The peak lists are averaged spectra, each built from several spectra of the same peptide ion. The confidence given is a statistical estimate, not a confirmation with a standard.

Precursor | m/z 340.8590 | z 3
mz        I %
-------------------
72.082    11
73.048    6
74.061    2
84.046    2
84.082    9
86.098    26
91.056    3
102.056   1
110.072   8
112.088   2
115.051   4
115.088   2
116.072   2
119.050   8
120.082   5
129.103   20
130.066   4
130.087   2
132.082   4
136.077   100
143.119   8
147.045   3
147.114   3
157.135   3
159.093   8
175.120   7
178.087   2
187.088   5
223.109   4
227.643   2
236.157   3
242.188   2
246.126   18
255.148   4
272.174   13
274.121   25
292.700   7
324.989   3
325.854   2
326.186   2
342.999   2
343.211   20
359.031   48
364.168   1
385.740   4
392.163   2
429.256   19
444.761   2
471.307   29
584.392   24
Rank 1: YSWIKAPR
Posterior probability: 0.99
Modifications: none | Molecular formula: C49H73N13O11 | Theoretical neutral mass: 1019.5553 Da | Protein match: Hydrogenase-1 large chain (hyaB, P0ACD8) | Position in protein: 395-402 | Species: Escherichia coli | Stretches of unproven order: none
Peaks accounted for: immonium Y (136.077); y4 (471.307); immonium L/I (86.098); internal SW (274.121); y5 (584.392); y3 (343.211); y7++ (429.256); internal SW-CO (246.126); y2 (272.174); immonium K-NH3 (84.082); immonium W (159.093); y1 (175.120); y5++ (292.700); y6++ (385.740); a2 (223.109); y2-NH3 (255.148); y4++ (236.157); internal IK (242.188); y3-NH3 (326.186); y4-NH3++ (227.643); immonium R-NH3 (112.088)

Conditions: The sample analysed here came from Escherichia coli. Peptide fragmentation: HCD.